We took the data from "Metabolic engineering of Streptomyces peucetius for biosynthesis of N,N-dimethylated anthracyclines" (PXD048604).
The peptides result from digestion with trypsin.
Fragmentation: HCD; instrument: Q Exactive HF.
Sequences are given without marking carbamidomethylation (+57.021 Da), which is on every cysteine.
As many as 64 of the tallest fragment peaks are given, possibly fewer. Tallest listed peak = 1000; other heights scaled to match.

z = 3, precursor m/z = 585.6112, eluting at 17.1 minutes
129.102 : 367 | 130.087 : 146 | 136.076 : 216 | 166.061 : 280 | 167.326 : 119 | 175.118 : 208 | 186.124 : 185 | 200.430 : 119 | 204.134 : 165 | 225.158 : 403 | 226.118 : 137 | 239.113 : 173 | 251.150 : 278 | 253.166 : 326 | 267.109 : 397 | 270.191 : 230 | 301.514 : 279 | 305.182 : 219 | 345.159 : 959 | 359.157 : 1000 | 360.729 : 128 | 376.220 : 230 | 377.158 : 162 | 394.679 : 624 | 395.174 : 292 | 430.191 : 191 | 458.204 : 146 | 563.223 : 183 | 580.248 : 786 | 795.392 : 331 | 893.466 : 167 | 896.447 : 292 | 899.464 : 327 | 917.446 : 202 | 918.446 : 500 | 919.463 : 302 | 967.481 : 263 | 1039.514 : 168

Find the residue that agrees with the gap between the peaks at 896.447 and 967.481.
The gap amounts to 71.034; the matching residue is alanine (A) at residue mass 71.037.

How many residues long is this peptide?
Length: 18 residues.

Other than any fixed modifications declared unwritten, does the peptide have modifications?
The answer is no.

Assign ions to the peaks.
129.102 y(1)-H2O+
130.087 y(1)-NH3+
136.076 immonium Y
186.124 y(2)-H2O+
204.134 y(2)+
239.113 a(2)+
267.109 b(2)+
305.182 y(3)+
359.157 b(7)++
376.220 y(4)+
377.158 b(3)-H2O+
394.679 b(8)++
395.174 b(3)+
430.191 b(9)++
563.223 b(6)-NH3+
580.248 b(6)+
795.392 y(8)+
896.447 y(9)+
967.481 y(10)+

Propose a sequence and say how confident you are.
HEQGAGHAATGYAQATGK [firm]

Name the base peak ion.
At m/z 359.157 the ion is b(7)++, which denotes the first 7 residues (HEQGAGH), charge 2+.

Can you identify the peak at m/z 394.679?
m/z 394.679: b(8)++, the first 8 residues (HEQGAGHA), charge 2+.

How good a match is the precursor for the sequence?
Since the calculated m/z is 585.6117, the error works out to -0.8 ppm.